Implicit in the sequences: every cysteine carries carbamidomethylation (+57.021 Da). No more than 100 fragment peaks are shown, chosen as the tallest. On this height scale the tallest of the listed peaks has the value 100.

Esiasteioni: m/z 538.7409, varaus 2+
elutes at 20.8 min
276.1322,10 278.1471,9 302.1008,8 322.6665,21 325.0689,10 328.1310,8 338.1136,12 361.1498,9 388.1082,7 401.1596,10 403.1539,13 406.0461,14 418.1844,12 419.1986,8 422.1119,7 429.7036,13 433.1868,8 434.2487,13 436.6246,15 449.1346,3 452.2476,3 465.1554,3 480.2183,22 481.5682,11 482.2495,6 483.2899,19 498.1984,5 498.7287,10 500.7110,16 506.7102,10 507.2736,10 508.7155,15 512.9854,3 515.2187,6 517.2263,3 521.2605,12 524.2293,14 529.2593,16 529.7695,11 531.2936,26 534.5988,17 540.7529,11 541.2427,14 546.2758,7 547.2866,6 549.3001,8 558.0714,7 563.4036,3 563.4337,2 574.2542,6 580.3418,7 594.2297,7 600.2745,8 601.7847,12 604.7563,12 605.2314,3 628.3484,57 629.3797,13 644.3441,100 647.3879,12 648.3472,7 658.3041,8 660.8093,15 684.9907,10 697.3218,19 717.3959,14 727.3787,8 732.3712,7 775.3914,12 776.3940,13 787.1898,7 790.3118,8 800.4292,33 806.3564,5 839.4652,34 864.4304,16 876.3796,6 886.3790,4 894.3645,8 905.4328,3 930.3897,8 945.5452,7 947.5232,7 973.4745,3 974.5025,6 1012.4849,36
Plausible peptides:
1. GDEM(ox)PPGVMK (85%)
Elemental formula: C44H73N11O16S2 | Calculated mass: 1075.4678 Da | Precursor mass error: -0.5 ppm | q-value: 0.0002 | From protein: DNA-directed RNA polymerase subunit beta (rpoB, Q57CP8) | Protein's organism: Brucella abortus | Precursor neutral mass: 1075.467 Da
Annotated peaks: 302.1008 is b3+; 434.2487 is y4+; 449.1346 is b4+; 531.2936 is y5+; 628.3484 is y6+; 775.3914 is y7+; 930.3897 is b9+

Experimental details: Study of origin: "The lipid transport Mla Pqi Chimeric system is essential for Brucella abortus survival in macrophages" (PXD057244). In terms of species, the sample is from Brucella abortus. Proteolytic enzyme: trypsin. MS instrument: timsTOF Pro.